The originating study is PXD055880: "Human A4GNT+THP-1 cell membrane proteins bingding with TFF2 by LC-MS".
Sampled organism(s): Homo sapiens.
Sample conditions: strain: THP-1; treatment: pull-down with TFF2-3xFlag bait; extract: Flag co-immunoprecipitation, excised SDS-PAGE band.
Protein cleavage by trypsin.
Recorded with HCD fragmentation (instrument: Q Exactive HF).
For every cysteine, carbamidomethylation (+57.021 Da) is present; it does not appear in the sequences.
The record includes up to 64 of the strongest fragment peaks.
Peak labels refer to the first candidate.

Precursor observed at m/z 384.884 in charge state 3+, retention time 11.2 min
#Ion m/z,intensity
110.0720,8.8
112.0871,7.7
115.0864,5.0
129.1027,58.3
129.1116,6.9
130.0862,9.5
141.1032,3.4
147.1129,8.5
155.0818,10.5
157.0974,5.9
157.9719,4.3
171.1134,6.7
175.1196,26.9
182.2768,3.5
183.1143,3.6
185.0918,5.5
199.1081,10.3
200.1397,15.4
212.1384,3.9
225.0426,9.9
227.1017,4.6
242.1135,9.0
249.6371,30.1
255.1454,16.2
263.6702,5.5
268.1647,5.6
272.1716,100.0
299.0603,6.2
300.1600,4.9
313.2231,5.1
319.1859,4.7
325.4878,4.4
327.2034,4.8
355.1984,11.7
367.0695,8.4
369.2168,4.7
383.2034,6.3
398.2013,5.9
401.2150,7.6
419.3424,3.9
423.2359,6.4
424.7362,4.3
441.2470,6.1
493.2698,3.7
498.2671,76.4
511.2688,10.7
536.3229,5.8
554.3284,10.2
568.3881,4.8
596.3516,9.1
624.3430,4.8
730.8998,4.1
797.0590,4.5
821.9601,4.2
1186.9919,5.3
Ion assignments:
ion	m/z
y2+	272.1716
y4+	498.2671
y4++	249.6371
y1+	175.1196
y2-NH3+	255.1454
b2+	200.1397
internal SPGL	355.1984
internal PG	155.0818
internal TP	199.1081
b6+	554.3284
internal SPG	242.1135
Imm-R-NH3	112.0871
y3+	401.2150
internal GL	171.1134
b5-H2O+	423.2359
y3-H2O+	383.2034
b5+	441.2470
internal SP-CO	157.0974
b6-H2O+	536.3229
internal PGL	268.1647
internal SP	185.0918
y5++	300.1600
b7-H2O++	319.1859
internal PE	227.1017
y8-H2O++	424.7362
b2-NH3+	183.1143
Interpretation: AKSPGLTPEPR
Chance of being right: 0.99
Molecular formula: C50H85N15O16 | Theoretical neutral mass: 1151.6299 Da | Backbone bonds with an ion: 7 of 10 | Species: Homo sapiens | Order taken from the database: A1-K2, S3-G5